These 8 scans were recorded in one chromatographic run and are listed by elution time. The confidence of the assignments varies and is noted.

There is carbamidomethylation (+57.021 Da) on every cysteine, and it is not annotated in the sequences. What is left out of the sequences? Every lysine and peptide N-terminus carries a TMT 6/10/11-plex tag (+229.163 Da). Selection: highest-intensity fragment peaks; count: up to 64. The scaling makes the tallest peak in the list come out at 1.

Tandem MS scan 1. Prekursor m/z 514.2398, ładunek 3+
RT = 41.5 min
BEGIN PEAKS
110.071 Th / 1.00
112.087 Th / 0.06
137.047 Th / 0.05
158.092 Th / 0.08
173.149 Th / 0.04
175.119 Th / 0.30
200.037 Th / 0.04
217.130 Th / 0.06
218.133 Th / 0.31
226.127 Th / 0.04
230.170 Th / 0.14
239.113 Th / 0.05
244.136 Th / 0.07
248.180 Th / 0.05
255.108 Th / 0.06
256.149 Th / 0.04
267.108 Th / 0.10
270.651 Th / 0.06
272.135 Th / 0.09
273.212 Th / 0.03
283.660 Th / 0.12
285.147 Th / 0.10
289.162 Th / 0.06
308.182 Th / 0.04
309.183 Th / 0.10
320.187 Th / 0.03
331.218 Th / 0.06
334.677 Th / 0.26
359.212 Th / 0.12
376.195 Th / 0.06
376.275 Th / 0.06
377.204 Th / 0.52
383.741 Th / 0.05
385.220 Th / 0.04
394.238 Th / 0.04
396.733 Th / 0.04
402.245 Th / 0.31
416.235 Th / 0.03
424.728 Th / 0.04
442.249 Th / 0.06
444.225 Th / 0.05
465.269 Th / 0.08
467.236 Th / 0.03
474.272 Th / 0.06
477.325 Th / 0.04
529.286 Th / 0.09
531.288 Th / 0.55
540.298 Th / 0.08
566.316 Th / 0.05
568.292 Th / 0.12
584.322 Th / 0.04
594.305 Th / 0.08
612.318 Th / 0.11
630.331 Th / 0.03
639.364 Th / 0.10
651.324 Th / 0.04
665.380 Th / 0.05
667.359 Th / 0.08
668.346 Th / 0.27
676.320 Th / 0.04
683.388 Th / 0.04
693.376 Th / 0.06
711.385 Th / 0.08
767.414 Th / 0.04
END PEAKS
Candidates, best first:
  ET(+79.97)SM(+15.99)VHELNR 0.55
  ETS(+79.97)M(+15.99)VHELNR 0.45
The peaks do not settle the modification site.
Protein match: Protein transport protein Sec61 subunit alpha isoform 1 (SEC61A1, P61619)
Fragment matches under the best match: 110.071 [imm H], 531.288 [y4], 402.245 [y3], 175.119 [y1], 668.346 [y5], 334.677 [y5 2+], 230.170 [tag ion], 359.212 [b1], 267.108 [HE internal], 272.135 [y2-NH3], 529.286 [b3-H3PO4], 158.092 [y1-NH3], 331.218 [a1], 289.162 [y2], 112.087 [imm R-NH3], 442.249 [b2-H3PO4], 239.113 [HE-CO internal], 767.414 [y6], 651.324 [y5-NH3], 385.220 [y3-NH3], 676.320 [b4-H3PO4]

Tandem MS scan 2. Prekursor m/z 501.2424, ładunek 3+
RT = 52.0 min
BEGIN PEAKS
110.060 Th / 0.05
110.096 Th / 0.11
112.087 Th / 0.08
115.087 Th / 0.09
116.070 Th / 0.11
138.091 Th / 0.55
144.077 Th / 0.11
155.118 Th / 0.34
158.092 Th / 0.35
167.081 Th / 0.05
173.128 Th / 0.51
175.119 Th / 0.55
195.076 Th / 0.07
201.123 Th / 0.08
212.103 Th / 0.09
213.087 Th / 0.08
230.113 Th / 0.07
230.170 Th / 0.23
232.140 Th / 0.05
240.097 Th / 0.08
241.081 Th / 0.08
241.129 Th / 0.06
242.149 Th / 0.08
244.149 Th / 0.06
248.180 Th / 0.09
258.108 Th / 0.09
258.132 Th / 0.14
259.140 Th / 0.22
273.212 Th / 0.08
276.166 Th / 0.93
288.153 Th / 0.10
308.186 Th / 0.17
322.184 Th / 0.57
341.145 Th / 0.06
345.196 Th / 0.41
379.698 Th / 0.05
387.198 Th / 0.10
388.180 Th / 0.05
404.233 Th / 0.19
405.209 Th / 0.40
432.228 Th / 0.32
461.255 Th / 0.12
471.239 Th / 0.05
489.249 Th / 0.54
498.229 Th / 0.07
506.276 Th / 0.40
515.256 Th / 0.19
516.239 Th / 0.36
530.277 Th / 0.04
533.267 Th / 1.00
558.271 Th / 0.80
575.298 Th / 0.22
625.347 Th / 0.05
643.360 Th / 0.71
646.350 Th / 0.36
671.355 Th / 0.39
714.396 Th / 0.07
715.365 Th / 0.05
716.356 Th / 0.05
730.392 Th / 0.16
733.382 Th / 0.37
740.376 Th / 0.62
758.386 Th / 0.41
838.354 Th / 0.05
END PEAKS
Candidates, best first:
  DSGS(+79.97)ISLQETR 0.99
Precursor mass error: +2.0 ppm
Share of listed intensity explained: 65%
Protein match: STE20-like serine/threonine-protein kinase (SLK, Q9H2G2)
Fragment matches: 533.267 [y4], 276.166 [y2], 558.271 [b4-H3PO4], 175.119 [y1], 489.249 [b3], 173.128 [IS-CO internal], 345.196 [b1], 758.386 [b6-H3PO4], 405.209 [y3], 671.355 [b5-H3PO4], 733.382 [y6], 646.350 [y5], 516.239 [y4-NH3], 158.092 [y1-NH3], 432.228 [b2], 230.170 [tag ion], 259.140 [y2-NH3], 515.256 [y4-H2O], 404.233 [a2], 258.132 [y4-H2O 2+], 461.255 [a3], 387.198 [y3-H2O], 258.108 [QE internal], 242.149 [LQ internal], 240.097 [QE-H2O internal], 112.087 [imm R-NH3], 201.123 [IS internal], 230.113 [QE-CO internal], 498.229 [y8-H2O 2+], 838.354 [b6-H2O], 388.180 [y3-NH3], 716.356 [y6-NH3], 471.239 [b3-H2O], 715.365 [y6-H2O], 530.277 [y10-H3PO4 2+]

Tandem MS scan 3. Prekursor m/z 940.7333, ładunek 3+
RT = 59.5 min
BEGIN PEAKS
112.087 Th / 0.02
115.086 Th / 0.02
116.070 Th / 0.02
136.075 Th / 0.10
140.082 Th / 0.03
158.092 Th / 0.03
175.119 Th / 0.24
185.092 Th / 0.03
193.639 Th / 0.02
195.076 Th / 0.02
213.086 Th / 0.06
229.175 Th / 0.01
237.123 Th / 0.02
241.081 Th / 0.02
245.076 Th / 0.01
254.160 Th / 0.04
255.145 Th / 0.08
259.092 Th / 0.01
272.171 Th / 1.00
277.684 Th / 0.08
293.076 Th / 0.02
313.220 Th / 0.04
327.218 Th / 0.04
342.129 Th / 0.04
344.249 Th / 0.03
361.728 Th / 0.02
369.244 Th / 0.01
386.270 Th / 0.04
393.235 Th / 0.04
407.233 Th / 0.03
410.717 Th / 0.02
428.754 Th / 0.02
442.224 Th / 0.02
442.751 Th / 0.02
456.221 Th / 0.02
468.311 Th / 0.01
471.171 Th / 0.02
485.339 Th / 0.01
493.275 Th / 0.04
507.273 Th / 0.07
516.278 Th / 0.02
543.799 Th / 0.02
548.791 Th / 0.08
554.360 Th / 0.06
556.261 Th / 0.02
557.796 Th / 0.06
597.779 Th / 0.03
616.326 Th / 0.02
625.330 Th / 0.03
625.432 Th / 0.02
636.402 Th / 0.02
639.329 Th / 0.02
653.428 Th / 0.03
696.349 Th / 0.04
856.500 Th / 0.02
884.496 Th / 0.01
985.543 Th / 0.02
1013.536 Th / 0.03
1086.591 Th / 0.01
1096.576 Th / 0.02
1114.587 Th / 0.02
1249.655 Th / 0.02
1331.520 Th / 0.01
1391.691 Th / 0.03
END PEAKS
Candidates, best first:
  RVS(+79.97)VCAETYNPDEEEEDTDPR 0.99
Precursor mass error: -0.5 ppm
Share of listed intensity explained: 77%
Protein match: cAMP-dependent protein kinase type II-alpha regulatory subunit (PRKAR2A, P13861)
Fragment matches: 272.171 [y2], 175.119 [y1], 136.075 [imm Y], 255.145 [y2-NH3], 277.684 [b3-H3PO4 2+], 507.273 [b7-H3PO4 2+], 213.086 [PD internal], 557.796 [b8-H3PO4 2+], 554.360 [b3-H3PO4], 327.218 [b4-H3PO4 2+], 696.349 [b10-H3PO4 2+], 386.270 [b1], 342.129 [PDE internal], 254.160 [y2-H2O], 407.233 [b5-H3PO4 2+], 158.092 [y1-NH3], 597.779 [b8-H2O 2+], 1391.691 [b10-H3PO4], 1013.536 [b7-H3PO4], 653.428 [b4-H3PO4], 185.092 [PD-CO internal], 442.751 [b6-H3PO4 2+], 471.171 [PDEE internal], 241.081 [EE-H2O internal], 112.087 [imm R-NH3], 456.221 [b5 2+], 639.329 [b9-H3PO4 2+], 556.261 [b7 2+], 1114.587 [b8-H3PO4], 193.639 [b1 2+], 1331.520 [y11], 245.076 [DE internal], 259.092 [EE internal], 485.339 [b2], 884.496 [b6-H3PO4], 468.311 [b2-NH3]

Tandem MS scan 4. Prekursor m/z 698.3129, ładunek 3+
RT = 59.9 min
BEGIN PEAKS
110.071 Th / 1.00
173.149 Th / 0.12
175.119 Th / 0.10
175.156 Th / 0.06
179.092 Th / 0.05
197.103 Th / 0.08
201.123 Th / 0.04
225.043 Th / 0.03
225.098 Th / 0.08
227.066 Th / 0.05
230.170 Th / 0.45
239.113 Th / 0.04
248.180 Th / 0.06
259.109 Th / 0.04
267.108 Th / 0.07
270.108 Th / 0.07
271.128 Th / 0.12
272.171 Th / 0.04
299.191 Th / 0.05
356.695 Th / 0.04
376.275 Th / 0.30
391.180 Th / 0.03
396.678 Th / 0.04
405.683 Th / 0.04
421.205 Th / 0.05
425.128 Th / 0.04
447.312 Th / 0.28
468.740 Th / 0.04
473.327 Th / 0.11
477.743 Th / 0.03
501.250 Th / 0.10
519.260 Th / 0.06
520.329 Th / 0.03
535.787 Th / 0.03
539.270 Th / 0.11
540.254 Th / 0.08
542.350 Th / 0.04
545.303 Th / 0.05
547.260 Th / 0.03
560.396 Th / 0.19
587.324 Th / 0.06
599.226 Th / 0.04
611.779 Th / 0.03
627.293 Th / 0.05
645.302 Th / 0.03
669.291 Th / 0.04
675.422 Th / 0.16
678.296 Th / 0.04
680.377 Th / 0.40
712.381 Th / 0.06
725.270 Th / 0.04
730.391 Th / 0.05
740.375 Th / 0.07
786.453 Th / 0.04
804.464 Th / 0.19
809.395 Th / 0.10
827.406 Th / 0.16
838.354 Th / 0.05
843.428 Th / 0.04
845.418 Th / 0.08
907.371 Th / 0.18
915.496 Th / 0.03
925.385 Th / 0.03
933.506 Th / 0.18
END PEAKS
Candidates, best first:
  S(+79.97)SDGS(+79.97)LSHEEDLAK 0.40
  S(+79.97)SDGSLS(+79.97)HEEDLAK 0.35
  SS(+79.97)DGS(+79.97)LSHEEDLAK 0.15
  SS(+79.97)DGSLS(+79.97)HEEDLAK 0.10
The peaks do not settle the modification site.
Protein match: Liprin-alpha-1 (PPFIA1, Q13136)
Fragment matches under the best match: 110.071 [imm H], 230.170 [tag ion], 376.275 [y1], 447.312 [y2], 804.464 [y5], 560.396 [y3], 933.506 [y6], 675.422 [y4], 501.250 [b3-H3PO4], 225.098 [SH internal], 197.103 [SH-CO internal], 267.108 [HE internal], 838.354 [b6-H3PO4], 239.113 [HE-CO internal], 599.226 [b3], 725.270 [b5-H3PO4], 201.123 [LS internal], 786.453 [y5-H2O], 925.385 [b7-H3PO4], 915.496 [y6-H2O], 535.787 [y7 2+]

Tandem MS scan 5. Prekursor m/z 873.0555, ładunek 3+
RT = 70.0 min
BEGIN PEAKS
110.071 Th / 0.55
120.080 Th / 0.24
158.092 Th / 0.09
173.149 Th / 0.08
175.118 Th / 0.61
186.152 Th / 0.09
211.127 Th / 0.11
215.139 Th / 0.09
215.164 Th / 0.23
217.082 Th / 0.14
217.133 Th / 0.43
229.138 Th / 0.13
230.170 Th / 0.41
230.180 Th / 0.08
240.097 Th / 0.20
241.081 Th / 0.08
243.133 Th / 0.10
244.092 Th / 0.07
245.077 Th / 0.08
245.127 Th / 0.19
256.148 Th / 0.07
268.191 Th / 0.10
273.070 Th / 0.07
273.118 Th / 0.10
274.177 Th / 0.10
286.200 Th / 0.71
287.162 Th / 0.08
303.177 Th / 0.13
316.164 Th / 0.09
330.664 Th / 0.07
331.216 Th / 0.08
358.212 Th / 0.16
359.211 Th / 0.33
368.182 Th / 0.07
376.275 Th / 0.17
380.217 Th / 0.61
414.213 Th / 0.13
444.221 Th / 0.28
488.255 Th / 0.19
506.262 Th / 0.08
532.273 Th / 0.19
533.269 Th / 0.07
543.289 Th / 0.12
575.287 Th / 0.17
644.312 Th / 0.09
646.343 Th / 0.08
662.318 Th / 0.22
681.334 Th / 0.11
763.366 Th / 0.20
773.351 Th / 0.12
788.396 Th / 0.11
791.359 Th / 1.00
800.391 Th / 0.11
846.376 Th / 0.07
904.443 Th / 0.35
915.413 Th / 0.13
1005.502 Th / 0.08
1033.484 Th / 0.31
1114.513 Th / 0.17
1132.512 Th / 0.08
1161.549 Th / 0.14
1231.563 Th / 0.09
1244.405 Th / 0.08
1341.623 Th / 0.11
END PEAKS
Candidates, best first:
  EESSELEQPFAQDTS(+79.97)SVGPDR 0.40
  EESSELEQPFAQDT(+79.97)SSVGPDR 0.30
  EESSELEQPFAQDTSS(+79.97)VGPDR 0.25
The peaks do not settle the modification site.
Fragment matches under the best match: 791.359 [b5], 175.118 [y1], 217.133 [PF-CO internal], 230.170 [tag ion], 904.443 [b6], 359.211 [b1], 1033.484 [b7], 444.221 [y4], 120.080 [imm F], 662.318 [b4], 763.366 [a5], 488.255 [b2], 245.127 [PF internal], 575.287 [b3], 1114.513 [y11-H3PO4], 1161.549 [b8], 217.082 [ES internal], 915.413 [y9-H3PO4], 773.351 [b5-H2O], 543.289 [y5], 800.391 [y8-H3PO4], 273.118 [y2-NH3], 243.133 [EL internal], 158.092 [y1-NH3], 644.312 [b4-H2O], 215.139 [EL-CO internal], 316.164 [PFA internal], 331.216 [a1], 244.092 [QD internal]

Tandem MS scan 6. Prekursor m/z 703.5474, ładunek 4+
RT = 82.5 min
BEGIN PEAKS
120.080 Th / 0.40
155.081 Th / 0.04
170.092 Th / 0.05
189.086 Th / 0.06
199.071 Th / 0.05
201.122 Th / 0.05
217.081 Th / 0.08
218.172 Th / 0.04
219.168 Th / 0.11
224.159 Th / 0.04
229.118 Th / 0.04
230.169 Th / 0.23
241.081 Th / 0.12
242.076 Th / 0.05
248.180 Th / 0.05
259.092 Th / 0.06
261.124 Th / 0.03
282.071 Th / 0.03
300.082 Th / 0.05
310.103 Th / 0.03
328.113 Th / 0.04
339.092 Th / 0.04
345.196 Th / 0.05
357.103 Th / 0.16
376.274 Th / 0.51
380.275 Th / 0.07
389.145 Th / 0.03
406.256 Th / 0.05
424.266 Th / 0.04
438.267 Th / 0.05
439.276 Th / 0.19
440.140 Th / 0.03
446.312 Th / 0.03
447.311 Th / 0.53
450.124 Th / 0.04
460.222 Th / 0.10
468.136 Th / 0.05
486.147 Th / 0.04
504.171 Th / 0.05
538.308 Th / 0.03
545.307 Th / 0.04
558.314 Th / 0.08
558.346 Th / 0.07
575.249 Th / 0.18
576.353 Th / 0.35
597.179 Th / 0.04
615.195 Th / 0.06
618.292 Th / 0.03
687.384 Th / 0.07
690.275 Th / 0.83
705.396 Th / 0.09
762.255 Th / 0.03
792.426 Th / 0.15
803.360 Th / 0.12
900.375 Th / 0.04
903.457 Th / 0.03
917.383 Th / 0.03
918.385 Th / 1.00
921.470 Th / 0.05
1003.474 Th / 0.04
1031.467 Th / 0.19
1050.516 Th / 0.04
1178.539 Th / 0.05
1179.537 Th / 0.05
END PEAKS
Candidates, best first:
  DDDDIDLFGS(+79.97)DDEEESEEAK 0.99
Precursor mass error: +0.7 ppm
Share of listed intensity explained: 76%
Protein match: Elongation factor 1-beta (EEF1B2, P24534)
Fragment matches: 918.385 [b6], 690.275 [b4], 447.311 [y2], 376.274 [y1], 120.080 [imm F], 576.353 [y3], 230.169 [tag ion], 1031.467 [b7], 575.249 [b3], 792.426 [y5], 803.360 [b5], 241.081 [EE-H2O internal], 460.222 [b2], 705.396 [y4], 217.081 [ES internal], 558.346 [y3-H2O], 687.384 [y4-H2O], 259.092 [EE internal], 189.086 [ES-CO internal], 921.470 [y6], 1179.537 [b8 13C], 201.122 [DI-CO internal], 345.196 [b1], 1178.539 [b8], 199.071 [ES-H2O internal], 224.159 [y2 2+], 1003.474 [a7], 900.375 [b6-H2O], 229.118 [DI internal], 1050.516 [y7], 903.457 [y6-H2O]

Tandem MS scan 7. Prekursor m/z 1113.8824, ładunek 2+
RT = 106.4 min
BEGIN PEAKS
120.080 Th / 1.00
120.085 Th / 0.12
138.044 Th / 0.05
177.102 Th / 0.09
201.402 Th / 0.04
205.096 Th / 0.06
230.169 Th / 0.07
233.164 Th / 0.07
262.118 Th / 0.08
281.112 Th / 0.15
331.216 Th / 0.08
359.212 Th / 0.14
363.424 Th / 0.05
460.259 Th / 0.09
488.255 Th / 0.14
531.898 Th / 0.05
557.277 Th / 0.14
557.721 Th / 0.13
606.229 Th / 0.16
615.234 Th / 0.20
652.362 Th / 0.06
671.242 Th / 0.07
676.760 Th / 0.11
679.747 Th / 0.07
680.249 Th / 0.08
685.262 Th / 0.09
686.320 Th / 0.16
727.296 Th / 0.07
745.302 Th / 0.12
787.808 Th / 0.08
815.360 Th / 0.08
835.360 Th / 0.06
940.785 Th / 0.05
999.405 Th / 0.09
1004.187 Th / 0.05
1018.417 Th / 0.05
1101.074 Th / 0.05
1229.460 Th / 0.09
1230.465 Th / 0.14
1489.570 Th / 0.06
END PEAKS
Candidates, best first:
  EES(+79.97)EES(+79.97)DDDM(+15.99)GFGLFD 0.90
Precursor mass error: +1.2 ppm
Share of listed intensity explained: 50%
Fragment matches: 120.080 [imm F], 686.320 [b4-H3PO4], 281.112 [y2], 359.212 [b1], 557.277 [b3-H3PO4], 488.255 [b2], 460.259 [a2], 177.102 [GF-CO internal], 262.118 [GFG internal], 331.216 [a1], 815.360 [b5-H3PO4], 230.169 [tag ion], 205.096 [GF internal]

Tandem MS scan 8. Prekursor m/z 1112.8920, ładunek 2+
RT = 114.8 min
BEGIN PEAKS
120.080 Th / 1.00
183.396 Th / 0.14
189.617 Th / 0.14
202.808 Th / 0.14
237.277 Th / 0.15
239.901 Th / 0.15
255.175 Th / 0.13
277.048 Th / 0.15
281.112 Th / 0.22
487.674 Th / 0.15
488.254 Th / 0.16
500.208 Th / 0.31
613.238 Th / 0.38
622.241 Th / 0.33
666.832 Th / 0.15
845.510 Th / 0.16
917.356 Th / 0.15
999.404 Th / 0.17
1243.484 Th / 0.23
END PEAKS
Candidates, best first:
  EES(+79.97)EES(+79.97)DEDMGFGLFD 0.60
  none of these 0.40
Fragment matches: 120.080 [imm F], 281.112 [y2], 488.254 [b2]

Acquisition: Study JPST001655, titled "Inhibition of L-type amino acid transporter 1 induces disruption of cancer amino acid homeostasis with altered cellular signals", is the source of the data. Organism: Homo sapiens. Recorded for this sample: material: biliary tract cancer cells; strain: KKU-100; time: 15 min; extract: Fe(III)-IMAC phosphopeptide enrichment. Peptides were produced with trypsin as the protease. The measurements were made on Q Exactive.